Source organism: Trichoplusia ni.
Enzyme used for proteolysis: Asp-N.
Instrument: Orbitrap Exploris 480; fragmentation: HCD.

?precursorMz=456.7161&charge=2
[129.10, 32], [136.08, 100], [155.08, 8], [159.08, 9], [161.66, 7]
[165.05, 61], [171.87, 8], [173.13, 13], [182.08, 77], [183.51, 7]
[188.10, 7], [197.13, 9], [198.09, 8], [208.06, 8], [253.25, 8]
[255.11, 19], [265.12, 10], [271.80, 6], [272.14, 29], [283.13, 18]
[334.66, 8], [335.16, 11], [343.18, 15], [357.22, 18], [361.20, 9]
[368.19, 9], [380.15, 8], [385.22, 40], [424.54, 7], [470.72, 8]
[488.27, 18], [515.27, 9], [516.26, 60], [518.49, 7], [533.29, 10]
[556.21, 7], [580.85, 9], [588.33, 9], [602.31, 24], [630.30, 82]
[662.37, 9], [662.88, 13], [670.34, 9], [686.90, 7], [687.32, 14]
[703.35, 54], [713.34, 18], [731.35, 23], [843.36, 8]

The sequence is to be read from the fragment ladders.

With a charge of 2+, the precursor at m/z 456.7161 amounts to 911.418 Da as a neutral molecule.

Here is the b series, read from the N-terminus and starting from a proton (1.007):
b2 272.14: +271.13 = possibly D + R (order not shown)
b3 385.22: +113.08 = L/I
b4 516.26: +131.04 = M
b5 630.30: +114.04 = N
b6 731.35: +101.05 = T
Gap from the last b ion to MH+ - H2O: 163.06 = Y

These steps get as far as [gap 271.13]LMNTY, leaving the gaps open. Mass does not tell L from I, so L stands for either.

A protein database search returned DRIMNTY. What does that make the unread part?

DR weighs 271.128, for the gap of 271.13.
Calculated mass 911.417 Da; observed 911.418 Da.

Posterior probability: 99%
Labelled peaks:
136.08 imm. Y
182.08 y1
255.11 b2-NH3
265.12 y2-H2O
272.14 b2
283.13 y2
357.22 a3
368.19 b3-NH3
380.15 y3-NH3
385.22 b3
488.27 a4
515.27 int. RIMN
516.26 b4
602.31 a5
630.30 b5
703.35 a6
713.34 b6-H2O
731.35 b6